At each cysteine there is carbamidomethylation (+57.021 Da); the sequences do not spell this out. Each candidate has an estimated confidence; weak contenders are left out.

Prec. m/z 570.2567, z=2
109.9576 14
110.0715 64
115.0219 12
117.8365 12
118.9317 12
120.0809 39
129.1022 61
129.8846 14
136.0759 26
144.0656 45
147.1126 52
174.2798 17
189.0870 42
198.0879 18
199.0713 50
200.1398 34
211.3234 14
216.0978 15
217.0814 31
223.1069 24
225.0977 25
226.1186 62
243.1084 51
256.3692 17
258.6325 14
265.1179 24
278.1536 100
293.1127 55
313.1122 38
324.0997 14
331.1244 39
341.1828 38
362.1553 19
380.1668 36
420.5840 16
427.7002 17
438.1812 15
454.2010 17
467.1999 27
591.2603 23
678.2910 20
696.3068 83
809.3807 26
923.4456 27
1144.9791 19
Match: DTNLTQSHHS, probability 99%
Chemical formula: C45H70N16O19 | Share of listed intensity explained: 41% | Bond coverage: 6 of 9 | Peptide ends: one end was not made by the enzyme
Interpreted peaks: [(110.07, "immonium H"), (189.09, "a2+"), (198.09, "internal-TN-H2O"), (199.07, "b2-H2O+"), (216.10, "internal-TN"), (217.08, "b2+"), (225.10, "y2-H2O+"), (243.11, "y2+"), (313.11, "b3-H2O+"), (331.12, "b3+"), (362.16, "y3-H2O+"), (380.17, "y3+"), (454.20, "internal-TQSH"), (467.20, "y4+"), (678.29, "y6-H2O+"), (696.31, "y6+")]

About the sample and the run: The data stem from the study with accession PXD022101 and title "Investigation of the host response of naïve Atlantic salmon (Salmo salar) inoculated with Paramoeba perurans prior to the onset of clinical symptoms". The specimen is from Salmo salar. Recorded for this sample: material: blood serum. Proteins were subjected to digestion with trypsin. How were the spectra acquired? On Q Exactive, using HCD.